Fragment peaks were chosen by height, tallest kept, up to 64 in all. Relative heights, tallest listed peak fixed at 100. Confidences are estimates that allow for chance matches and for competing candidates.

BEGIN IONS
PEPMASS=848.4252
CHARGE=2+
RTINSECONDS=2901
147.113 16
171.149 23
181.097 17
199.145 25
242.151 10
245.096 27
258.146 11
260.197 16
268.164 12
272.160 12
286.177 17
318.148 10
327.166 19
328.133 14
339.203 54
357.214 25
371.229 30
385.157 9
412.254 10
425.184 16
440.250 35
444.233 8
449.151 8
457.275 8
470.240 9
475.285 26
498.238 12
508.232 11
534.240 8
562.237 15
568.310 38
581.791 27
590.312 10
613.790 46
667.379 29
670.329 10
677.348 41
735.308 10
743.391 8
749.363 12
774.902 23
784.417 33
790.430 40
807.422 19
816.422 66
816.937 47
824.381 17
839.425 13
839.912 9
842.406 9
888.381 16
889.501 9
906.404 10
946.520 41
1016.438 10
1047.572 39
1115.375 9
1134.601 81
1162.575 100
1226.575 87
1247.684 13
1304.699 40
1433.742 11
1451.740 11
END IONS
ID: M[+15.9949]PM[+15.9949]GLSTGVISDSQIK (0.90)
Modified residues: oxidation on M1 and oxidation on M3; Elemental formula: C70H122N18O26S2; Calculated mass: 1694.8219 Da; Share of listed intensity explained: 47%; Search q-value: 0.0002; Taxon: Mus musculus; Precursor neutral mass: 1694.836 Da; Stretches of unproven order: S13-Q14
Explained peaks: 147.113 [y1], 181.097 [b2-CH4SO], 245.096 [b2], 258.146 [internal GLS], 260.197 [y2], 318.148 [internal M[+15.9949]GL], 328.133 [b3-CH4SO], 357.214 [internal GVIS], 371.229 [y3-NH3], 385.157 [b4-CH4SO], 449.151 [b4], 457.275 [y4-H2O], 475.285 [y4], 498.238 [b5-CH4SO], 534.240 [a5], 562.237 [b5], 590.312 [y5], 677.348 [y6], 774.902 [y15++], 790.430 [y7], 816.422 [p-CH4SO++], 839.912 [p-NH3++], 842.406 [b9-CH4SO], 889.501 [y8], 906.404 [b9], 946.520 [y9], 1047.572 [y10], 1134.601 [y11], 1247.684 [y12], 1304.699 [y13], 1433.742 [y14-H2O], 1451.740 [y14]

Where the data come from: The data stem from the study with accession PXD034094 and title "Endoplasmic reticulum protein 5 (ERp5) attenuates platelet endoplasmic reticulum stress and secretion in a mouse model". The sample analysed here came from Mus musculus. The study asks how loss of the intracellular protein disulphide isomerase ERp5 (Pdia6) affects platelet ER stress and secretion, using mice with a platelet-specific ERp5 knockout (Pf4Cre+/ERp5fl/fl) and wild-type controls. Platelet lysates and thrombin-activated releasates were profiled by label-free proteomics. Sample conditions: genotype: wild type; material: platelet releasate; treatment: thrombin 0.5 U/ml; time: 5 min; sex: male. The enzyme used for digestion was trypsin. Fragment spectra were generated by HCD and measured on Q Exactive HF.